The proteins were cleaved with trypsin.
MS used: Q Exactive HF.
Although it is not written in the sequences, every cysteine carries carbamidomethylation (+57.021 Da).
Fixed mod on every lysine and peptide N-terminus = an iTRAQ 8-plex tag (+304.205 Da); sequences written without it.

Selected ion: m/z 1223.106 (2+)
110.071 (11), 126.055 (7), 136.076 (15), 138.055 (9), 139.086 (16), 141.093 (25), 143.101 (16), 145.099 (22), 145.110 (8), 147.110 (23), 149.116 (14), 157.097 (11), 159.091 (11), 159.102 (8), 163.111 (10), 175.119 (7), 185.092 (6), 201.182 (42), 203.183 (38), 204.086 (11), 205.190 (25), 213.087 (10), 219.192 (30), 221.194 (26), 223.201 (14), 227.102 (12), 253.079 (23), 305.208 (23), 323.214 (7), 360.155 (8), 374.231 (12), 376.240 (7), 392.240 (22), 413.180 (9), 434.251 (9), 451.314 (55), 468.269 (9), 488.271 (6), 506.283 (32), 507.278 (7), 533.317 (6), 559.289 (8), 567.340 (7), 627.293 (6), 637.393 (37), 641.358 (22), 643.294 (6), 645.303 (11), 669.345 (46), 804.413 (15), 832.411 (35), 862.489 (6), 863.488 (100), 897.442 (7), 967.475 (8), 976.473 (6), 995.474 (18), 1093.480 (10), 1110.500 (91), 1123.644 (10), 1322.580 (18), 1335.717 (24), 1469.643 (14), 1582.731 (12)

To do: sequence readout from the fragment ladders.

Given a precursor m/z of 1223.106 and a charge of 2+, the neutral mass equals 2444.197 Da.

Starting from water plus a proton (19.018), the y series reads from the C-terminus:
y1 451.314: +432.296 = K(+304.21)
y2 637.393: +186.079 = W
y4 863.488: +226.095 = a gap that may be E + P (this step gives no order)
y6 1123.644: +260.156 = a gap that may be F + L/I (this step gives no order)
y8 1335.717: +212.073 = a gap that may be D + P (this step gives no order)
Whole peptide (MH+) minus the last y ion: 1109.49 = a stretch of undetermined residues

For the b series, read from the N-terminus and start from a proton (1.007):
b1 392.240: +391.233 = S with the terminal +304.21
b2 506.283: +114.043 = N
b3 669.345: +163.062 = Y
b4 832.411: +163.066 = Y
b5 995.474: +163.063 = Y
b6 1110.500: +115.026 = D
b8 1322.580: +212.080 = a gap that may be D + P (this step gives no order)
b9 1469.643: +147.063 = F
b10 1582.731: +113.088 = L/I

These steps get as far as SNYYYD<gap 212.080>FL<gap 226.095>WK, leaving the gaps open. I and L are not distinguished.

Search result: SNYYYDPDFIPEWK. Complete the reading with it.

212.080 Da is PD, whose residues add up to 212.080.
226.095 Da is PE, whose residues add up to 226.095.
Total: 2444.215 Da calculated, 2444.197 Da from the precursor.

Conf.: 0.99
Marked peaks:
  451.314 y1
  637.393 y2
  863.488 y4
  1123.644 y6
  1335.717 y8
  392.240 b1
  506.283 b2
  669.345 b3
  832.411 b4
  995.474 b5
  1110.500 b6
  1322.580 b8
  1469.643 b9
  1582.731 b10
  488.271 b2-H2O
  1093.480 b6-NH3
  641.358 a3
  804.413 a4
  967.475 a5
  185.092 int(DP-CO)
  213.087 int(DP)
  227.102 int(PE)
  360.155 int(PDF)
  413.180 int(PEW)
  136.076 immonium Y
  159.091 immonium W